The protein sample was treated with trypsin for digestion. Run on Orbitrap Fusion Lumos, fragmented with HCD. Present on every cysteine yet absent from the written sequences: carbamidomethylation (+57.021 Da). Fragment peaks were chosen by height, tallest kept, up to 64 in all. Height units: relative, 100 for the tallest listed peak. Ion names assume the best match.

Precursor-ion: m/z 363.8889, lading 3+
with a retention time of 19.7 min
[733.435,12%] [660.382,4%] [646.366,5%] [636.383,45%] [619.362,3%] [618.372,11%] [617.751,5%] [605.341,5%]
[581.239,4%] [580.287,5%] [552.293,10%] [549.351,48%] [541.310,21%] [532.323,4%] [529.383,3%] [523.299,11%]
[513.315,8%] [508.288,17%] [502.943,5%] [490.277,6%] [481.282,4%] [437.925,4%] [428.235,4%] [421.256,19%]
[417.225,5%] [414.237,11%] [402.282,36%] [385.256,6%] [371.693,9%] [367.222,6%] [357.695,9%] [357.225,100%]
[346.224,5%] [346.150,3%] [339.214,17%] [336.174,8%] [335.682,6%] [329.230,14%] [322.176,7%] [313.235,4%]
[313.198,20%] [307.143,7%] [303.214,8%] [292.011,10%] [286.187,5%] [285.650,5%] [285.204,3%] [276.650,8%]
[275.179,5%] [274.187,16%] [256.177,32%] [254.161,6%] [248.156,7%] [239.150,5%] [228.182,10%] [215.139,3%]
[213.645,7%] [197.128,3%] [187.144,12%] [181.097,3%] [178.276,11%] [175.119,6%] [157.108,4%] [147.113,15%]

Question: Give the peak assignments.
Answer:
- y1, 147.11
- y2, 303.21
- y3, 402.28
- y4, 549.35
- y4++, 275.18
- y5, 636.38
- y6, 733.44
- y6++, 367.22
- b2, 256.18
- b3, 357.23
- b5, 541.31
- y2-H2O, 285.20
- y2-NH3, 286.19
- y3-NH3, 385.26
- y4-NH3, 532.32
- y5-H2O, 618.37
- y5-NH3, 619.36
- b2-NH3, 239.15
- b3-H2O, 339.21
- b5-H2O, 523.30
- a2, 228.18
- a3, 329.23
- a5, 513.32
- internal-SFVR, 490.28

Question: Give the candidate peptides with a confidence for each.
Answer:
* RVTPSFVRK [99%]